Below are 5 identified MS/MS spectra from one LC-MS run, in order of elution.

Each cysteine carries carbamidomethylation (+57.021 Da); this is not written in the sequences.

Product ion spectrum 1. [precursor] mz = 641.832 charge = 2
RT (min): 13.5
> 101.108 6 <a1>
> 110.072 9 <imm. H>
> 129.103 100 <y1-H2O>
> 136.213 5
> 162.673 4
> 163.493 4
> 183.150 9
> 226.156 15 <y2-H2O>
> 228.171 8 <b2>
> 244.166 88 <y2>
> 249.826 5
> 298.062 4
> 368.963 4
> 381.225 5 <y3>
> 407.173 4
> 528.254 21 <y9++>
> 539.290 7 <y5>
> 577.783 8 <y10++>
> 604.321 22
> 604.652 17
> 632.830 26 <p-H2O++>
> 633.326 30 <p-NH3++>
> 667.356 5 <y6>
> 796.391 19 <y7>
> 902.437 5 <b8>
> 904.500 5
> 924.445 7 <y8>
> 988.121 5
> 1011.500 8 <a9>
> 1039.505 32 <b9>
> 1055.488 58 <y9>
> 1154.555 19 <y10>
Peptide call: KVMQEQGTHPK
P(correct): 99%
Share of listed intensity explained: 84%

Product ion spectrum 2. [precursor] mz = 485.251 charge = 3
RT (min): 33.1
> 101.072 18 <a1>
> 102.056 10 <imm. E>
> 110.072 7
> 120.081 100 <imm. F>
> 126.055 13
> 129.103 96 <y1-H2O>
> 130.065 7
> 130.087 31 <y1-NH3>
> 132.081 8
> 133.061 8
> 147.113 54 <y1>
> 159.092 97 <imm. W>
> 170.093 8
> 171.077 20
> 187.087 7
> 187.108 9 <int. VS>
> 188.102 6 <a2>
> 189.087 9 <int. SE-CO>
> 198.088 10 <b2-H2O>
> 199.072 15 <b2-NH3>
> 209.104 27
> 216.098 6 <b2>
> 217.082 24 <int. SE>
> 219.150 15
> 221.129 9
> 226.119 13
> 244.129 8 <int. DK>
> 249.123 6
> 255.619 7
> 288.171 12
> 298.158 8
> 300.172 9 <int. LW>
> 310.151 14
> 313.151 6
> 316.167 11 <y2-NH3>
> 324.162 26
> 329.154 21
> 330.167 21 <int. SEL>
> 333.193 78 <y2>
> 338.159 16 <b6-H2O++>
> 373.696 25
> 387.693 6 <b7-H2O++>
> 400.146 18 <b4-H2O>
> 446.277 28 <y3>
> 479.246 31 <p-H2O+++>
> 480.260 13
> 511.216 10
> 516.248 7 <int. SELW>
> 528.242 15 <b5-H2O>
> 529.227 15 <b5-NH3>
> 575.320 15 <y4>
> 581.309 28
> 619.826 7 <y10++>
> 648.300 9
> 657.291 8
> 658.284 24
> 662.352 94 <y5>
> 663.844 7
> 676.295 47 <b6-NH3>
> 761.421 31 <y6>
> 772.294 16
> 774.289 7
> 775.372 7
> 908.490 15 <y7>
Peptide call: QSSDKFVSELWK
P(correct): 99%
Share of listed intensity explained: 71%

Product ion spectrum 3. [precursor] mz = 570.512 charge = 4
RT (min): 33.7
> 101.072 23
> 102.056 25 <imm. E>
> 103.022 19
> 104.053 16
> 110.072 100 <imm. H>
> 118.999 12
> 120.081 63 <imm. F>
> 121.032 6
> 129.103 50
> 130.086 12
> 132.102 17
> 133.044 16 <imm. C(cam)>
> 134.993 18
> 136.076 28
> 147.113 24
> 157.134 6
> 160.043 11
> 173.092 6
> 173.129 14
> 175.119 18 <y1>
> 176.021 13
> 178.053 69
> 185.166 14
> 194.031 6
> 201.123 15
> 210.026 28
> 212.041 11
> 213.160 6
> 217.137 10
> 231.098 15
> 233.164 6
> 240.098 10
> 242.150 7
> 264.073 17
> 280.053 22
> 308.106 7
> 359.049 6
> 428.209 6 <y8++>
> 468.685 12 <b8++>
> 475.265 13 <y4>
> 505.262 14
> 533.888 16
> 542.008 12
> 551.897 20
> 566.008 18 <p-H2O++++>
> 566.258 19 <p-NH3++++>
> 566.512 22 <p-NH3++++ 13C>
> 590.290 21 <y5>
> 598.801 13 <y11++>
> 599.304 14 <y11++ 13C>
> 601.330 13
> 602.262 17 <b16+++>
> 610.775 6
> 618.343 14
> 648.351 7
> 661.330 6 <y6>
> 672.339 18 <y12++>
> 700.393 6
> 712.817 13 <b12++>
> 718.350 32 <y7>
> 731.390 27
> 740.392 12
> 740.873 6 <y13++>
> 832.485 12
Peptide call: N[+0.9840]GHSEICHFLLDHGADVNSR
P(correct): 90%
Share of listed intensity explained: 40%

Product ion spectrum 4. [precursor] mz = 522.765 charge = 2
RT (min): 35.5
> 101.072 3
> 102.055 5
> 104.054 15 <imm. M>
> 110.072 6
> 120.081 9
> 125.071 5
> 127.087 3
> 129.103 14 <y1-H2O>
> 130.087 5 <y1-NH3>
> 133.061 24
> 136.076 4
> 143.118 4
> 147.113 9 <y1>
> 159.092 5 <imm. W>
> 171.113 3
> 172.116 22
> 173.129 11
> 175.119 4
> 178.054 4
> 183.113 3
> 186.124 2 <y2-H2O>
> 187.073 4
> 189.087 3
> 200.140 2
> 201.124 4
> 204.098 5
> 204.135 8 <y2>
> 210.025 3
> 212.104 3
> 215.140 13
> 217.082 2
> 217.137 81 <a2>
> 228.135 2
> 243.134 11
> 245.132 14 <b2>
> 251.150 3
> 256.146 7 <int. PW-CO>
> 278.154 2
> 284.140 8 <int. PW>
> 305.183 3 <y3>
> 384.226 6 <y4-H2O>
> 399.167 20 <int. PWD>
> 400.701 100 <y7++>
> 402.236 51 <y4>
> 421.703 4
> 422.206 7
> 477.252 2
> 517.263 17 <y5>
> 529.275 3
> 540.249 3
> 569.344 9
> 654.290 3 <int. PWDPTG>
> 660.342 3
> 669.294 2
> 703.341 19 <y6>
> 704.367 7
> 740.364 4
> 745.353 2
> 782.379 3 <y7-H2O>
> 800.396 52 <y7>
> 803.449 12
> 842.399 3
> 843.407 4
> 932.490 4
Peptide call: MLPWDPTGK
P(correct): 99%
Share of listed intensity explained: 65%

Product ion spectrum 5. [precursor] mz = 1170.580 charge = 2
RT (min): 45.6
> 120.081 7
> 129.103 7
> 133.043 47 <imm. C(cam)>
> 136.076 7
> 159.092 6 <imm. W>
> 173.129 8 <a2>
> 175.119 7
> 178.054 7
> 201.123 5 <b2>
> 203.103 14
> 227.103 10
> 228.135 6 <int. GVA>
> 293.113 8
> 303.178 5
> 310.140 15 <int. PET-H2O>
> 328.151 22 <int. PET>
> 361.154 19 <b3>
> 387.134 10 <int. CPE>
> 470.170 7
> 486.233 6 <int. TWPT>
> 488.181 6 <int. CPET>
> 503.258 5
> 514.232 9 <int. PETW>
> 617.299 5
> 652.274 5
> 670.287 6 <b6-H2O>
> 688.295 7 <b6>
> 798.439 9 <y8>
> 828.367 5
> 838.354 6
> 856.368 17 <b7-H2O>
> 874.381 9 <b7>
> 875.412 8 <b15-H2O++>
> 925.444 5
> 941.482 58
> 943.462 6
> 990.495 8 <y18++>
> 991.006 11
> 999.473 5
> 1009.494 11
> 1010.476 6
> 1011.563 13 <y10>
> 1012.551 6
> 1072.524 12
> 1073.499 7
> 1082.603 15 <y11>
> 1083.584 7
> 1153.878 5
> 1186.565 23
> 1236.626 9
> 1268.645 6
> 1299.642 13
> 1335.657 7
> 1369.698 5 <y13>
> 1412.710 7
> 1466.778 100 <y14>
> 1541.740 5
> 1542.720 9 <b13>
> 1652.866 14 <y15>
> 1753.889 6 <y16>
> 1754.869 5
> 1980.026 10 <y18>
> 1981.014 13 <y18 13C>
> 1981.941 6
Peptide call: SLCPETWPTWAGRPQDGVAVL
P(correct): 90%
Share of listed intensity explained: 56%

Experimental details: The specimen is from Homo sapiens. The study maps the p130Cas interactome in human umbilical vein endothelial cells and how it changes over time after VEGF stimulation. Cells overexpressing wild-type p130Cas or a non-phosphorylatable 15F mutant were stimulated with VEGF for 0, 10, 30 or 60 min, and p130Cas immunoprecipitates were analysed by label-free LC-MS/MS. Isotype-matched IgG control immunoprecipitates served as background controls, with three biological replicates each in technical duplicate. Adenoviral p130Cas WT/15F overexpression in HUVECs, anti-p130Cas or IgG immunoprecipitation, on-bead trypsin elution, C18 StageTip; nanoLC (40 min C18 gradient) Q Exactive positive DDA top12, MaxQuant label-free quantification. The sample: strain: HUVEC; material: endothelial cell lysate immunoprecipitate; treatment: VEGF; time: 60 min; method: nanoLC-MS/MS Q Exactive, label-free DDA. Fragmentation mode: HCD.